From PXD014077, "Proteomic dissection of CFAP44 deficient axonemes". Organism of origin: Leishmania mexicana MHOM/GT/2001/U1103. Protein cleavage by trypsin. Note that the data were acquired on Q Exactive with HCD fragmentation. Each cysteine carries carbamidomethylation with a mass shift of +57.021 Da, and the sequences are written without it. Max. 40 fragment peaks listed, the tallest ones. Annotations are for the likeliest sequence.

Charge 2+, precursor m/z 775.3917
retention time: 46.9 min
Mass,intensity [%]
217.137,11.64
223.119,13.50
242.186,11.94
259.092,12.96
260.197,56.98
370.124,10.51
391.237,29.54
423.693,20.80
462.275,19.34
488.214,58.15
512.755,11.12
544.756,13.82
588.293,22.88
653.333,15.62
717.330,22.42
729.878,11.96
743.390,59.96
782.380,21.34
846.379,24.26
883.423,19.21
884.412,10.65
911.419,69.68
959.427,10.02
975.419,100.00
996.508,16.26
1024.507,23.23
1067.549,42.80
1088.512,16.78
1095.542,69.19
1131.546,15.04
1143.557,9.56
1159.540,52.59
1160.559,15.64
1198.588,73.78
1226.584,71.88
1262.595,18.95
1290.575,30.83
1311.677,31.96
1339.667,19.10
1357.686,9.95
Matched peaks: 260.20 y2 | 391.24 y3 | 462.28 y4 | 588.29 b5 | 717.33 b6 | 846.38 b7 | 423.69 b7^2 | 975.42 b8 | 488.21 b8^2 | 1088.51 b9 | 544.76 b9^2 | 1159.54 b10 | 1290.58 b11 | 242.19 y2-H2O | 653.33 b6-CH4SO | 782.38 b7-CH4SO | 911.42 b8-CH4SO | 1024.51 b9-CH4SO | 1095.54 b10-CH4SO | 1226.58 b11-CH4SO | 1339.67 b12-CH4SO | 1131.55 a10 | 1262.60 a11 | 743.39 precursor-CH4SO^2
Candidate: M[Oxidation]RQGVEEELAMLK
P(correct): 0.99
Mods: oxidation on M1
Calculated monoisotopic mass: 1548.7640 Da
Mass error: +3.1 ppm
Explained intensity: 74%
Backbone bonds with an ion: 7 of 12
Measured neutral mass: 1548.769 Da
Order not fixed by the main ion series: M1-V5, L12-K13